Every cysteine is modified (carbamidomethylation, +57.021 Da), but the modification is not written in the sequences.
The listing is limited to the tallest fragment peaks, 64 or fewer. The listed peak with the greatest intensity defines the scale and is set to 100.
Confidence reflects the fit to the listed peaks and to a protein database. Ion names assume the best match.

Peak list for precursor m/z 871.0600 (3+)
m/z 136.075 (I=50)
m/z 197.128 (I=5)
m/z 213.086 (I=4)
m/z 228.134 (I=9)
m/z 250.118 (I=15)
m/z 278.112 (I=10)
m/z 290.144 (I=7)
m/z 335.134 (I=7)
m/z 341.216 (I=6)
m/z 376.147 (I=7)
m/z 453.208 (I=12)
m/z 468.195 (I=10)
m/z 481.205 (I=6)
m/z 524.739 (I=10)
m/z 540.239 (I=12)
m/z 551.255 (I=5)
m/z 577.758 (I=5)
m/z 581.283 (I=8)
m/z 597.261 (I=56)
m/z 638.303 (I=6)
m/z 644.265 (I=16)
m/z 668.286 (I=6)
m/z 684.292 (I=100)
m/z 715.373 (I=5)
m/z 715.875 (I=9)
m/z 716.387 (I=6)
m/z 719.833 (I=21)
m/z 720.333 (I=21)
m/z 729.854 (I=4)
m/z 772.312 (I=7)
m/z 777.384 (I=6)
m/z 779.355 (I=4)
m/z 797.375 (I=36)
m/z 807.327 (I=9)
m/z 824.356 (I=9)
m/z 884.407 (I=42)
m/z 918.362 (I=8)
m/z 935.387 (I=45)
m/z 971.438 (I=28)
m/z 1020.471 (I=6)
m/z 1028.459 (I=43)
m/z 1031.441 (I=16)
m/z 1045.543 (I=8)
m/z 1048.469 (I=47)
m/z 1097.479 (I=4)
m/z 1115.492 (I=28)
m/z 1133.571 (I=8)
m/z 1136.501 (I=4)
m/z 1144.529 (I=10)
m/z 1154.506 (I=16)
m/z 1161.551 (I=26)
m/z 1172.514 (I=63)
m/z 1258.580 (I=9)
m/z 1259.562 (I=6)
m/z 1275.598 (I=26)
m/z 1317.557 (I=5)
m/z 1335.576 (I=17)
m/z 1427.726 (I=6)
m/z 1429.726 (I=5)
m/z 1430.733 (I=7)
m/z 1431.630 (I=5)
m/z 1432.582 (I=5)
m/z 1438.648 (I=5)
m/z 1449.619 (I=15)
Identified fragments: 290.144 y2 +RD, 453.208 y3 +Y, 540.239 y4 +S, 597.261 y5 +G, 684.292 y6 +S, 797.375 y7 +L, 884.407 y8 +S, 971.438 y9 +S, 1028.459 y10 +G, 1115.492 y11 +S, 1172.514 y12 +G, 1335.576 y13 +Y, 668.286 y13^2, 1449.619 y14 +N, 644.265 b6, 807.327 b7 +Y, 935.387 b8 +Q, 1048.469 b9 +L, 1161.551 b10 +L, 1275.598 b11 +N, 1438.648 b12 +Y, 1097.479 y11-H2O, 1154.506 y12-H2O, 577.758 y12-H2O^2, 1317.557 y13-H2O, 1432.582 y14-NH3, 918.362 b8-NH3, 1031.441 b9-NH3, 1144.529 b10-NH3, 1258.580 b11-NH3, 1020.471 a9, 213.086 internal PD, 228.134 internal LN, 250.118 internal NY-CO, 278.112 internal NY, 335.134 internal NYG, 341.216 internal LLN, 376.147 internal PDY, 481.205 internal PNGPD, 136.075 immonium Y
ID: YPNGPDYQLLNYGSGSSLSGSYRD at M+1 - probable, 90%
Chemical formula: C114H164N30O41
Calculated mass: 2609.1670 Da
Explained intensity: 82%
Bond coverage: 17 of 23
Order not fixed by the main ion series: Y1-D6, R23-D24

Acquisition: Species of origin: Homo sapiens. Fragmentation technique: HCD.